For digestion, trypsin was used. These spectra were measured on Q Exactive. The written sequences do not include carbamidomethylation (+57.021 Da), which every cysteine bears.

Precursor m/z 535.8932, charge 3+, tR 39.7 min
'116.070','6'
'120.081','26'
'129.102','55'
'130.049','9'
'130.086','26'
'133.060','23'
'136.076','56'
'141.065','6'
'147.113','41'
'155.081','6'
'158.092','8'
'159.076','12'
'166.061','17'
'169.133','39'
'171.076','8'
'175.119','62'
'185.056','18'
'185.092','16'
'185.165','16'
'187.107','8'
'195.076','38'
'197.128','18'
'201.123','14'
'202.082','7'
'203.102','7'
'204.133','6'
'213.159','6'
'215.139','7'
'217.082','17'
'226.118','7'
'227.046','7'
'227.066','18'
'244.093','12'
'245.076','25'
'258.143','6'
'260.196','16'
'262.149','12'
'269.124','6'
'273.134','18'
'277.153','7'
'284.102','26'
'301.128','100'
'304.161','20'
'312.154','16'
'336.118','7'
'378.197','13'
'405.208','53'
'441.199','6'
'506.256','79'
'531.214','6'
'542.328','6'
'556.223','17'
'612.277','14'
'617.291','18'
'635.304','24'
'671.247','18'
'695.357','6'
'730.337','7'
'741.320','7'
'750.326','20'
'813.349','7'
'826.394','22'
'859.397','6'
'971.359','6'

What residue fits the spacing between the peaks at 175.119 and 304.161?
Spacing 129.042 -> glutamate (E), residue mass 129.043.

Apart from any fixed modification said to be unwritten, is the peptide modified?
Negative.

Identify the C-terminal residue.
R, arginine.

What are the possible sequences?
{"YHPVDEDDETTER": "99%"}

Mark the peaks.
136.076 -> Imm-Y, 158.092 -> y1-NH3, 175.119 -> y1, 273.134 -> a2, 301.128 -> b2, 304.161 -> y2, 312.154 -> internal-PVD, 405.208 -> y3, 441.199 -> internal-PVDE, 506.256 -> y4, 556.223 -> internal-PVDED, 612.277 -> b5, 617.291 -> y5-H2O, 635.304 -> y5, 671.247 -> internal-PVDEDD, 741.320 -> b6, 750.326 -> y6

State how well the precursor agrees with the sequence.
Theory gives m/z 535.8936; the error is then -0.8 ppm.